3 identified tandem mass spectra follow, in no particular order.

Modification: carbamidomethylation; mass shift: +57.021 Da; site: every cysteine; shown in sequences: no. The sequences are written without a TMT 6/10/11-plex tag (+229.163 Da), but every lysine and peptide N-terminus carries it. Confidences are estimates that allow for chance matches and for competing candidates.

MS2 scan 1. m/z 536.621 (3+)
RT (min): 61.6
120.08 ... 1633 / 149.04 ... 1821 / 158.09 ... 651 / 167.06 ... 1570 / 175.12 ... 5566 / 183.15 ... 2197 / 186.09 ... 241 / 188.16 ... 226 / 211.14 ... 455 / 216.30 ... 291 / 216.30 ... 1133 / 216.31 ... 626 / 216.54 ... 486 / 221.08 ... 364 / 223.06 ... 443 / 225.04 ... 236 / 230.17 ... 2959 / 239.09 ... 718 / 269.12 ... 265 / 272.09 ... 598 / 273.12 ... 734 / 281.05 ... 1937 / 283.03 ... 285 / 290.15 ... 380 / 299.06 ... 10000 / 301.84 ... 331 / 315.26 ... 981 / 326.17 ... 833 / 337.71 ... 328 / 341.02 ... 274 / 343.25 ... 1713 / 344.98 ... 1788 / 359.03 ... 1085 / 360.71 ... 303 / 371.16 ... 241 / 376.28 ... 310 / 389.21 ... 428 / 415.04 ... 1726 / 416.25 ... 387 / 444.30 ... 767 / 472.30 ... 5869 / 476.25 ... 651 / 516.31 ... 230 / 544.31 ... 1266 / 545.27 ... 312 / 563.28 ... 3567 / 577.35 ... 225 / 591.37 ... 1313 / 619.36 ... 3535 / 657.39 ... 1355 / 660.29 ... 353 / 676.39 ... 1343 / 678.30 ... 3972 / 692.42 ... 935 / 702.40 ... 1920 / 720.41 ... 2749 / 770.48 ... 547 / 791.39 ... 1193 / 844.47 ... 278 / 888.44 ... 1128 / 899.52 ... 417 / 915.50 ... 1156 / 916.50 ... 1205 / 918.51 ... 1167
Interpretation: IEFTPIDSSVDR 99%
Peak assignments:
120.08 immonium F
158.09 y1-NH3
175.12 y1
183.15 int(PI-CO)
211.14 int(PI)
230.17 tag ion
273.12 y2-NH3
290.15 y2
315.26 a1
326.17 int(PID)
343.25 b1
389.21 y3
444.30 a2
472.30 b2
476.25 y4
545.27 y5-H2O
563.28 y5
591.37 a3
619.36 b3
660.29 y6-H2O
678.30 y6
692.42 a4
702.40 b4-H2O
720.41 b4
791.39 y7
888.44 y8

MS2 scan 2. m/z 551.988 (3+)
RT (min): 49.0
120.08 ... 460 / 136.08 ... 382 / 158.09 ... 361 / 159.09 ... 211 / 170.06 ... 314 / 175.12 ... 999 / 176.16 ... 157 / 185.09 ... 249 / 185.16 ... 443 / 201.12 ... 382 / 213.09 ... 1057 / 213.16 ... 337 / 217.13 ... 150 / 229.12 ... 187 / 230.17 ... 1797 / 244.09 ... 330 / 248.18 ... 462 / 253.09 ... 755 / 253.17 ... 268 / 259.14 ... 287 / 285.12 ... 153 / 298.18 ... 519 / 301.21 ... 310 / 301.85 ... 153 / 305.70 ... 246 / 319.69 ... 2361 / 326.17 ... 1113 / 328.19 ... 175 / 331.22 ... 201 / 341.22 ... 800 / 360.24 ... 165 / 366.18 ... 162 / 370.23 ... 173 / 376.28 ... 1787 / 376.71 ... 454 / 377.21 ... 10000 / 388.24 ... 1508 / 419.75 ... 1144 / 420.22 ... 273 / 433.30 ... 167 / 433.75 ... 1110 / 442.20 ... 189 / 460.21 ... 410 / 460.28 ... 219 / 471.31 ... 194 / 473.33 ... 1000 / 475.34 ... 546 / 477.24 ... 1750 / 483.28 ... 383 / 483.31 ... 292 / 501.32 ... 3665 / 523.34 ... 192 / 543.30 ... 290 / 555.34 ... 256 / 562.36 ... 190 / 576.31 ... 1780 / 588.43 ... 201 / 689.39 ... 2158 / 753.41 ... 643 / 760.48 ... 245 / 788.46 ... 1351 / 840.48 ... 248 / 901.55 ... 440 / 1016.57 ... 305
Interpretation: ASIHDIVLVGGSTR 99%
Peak assignments:
158.09 y1-NH3
175.12 y1
185.16 int(IV-CO)
201.12 int(SI)
213.16 int(IV)
229.12 int(DI)
230.17 tag ion
253.09 int(HD)
259.14 y2-NH3
301.21 b1
319.69 b4++
328.19 int(DIV)
360.24 a2
366.18 int(IHD)
370.23 b2-H2O
377.21 b5++
388.24 b2
420.22 y4
433.75 b6++
460.21 y5-NH3
473.33 a3
477.24 y5
483.28 b7++
483.31 b3-H2O
501.32 b3
576.31 y6
689.39 y7
753.41 b5
788.46 y8
901.55 y9
1016.57 y10

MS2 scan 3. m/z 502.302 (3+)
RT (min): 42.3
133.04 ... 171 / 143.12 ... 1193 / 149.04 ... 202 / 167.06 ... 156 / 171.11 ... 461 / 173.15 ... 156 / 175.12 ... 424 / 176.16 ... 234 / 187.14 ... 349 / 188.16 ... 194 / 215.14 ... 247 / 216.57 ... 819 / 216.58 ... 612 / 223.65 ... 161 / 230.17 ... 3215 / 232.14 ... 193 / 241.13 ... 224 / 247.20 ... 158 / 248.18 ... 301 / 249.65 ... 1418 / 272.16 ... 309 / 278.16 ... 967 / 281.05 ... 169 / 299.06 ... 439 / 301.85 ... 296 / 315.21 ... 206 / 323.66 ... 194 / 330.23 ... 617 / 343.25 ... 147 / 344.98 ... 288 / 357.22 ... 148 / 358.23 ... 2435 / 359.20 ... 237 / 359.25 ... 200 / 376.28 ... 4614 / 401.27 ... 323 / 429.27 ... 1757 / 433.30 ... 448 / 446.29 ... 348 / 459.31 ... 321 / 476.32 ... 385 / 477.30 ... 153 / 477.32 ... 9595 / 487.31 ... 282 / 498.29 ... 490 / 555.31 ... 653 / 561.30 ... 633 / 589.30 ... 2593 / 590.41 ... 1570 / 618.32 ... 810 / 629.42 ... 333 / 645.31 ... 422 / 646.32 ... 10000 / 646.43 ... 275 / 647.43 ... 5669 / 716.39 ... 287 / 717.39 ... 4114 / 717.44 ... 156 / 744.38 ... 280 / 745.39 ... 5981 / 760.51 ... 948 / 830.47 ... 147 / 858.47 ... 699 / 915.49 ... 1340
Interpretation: QACGVIGITK 99%
Peak assignments:
133.04 immonium C(cam)
143.12 int(IG-CO)
171.11 int(IG)
187.14 int(IT-CO)
215.14 int(IT)
230.17 tag ion
272.16 int(GIT)
315.21 y4-H2O++
330.23 a1
358.23 b1
359.25 y1-NH3
376.28 y1
401.27 a2
429.27 b2
459.31 y2-H2O
477.32 y2
561.30 a3
589.30 b3
590.41 y3
618.32 a4
629.42 y4-H2O
646.32 b4
647.43 y4
717.39 a5
745.39 b5
760.51 y5
830.47 a6
858.47 b6
915.49 b7

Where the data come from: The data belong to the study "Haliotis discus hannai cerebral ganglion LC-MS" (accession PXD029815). Organism: Haliotis discus hannai. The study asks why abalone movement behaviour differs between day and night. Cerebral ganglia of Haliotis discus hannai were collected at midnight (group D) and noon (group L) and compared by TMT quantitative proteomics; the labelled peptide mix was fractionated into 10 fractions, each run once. Proteolytic enzyme: trypsin. Fragment spectra were generated by HCD and measured on LTQ FT.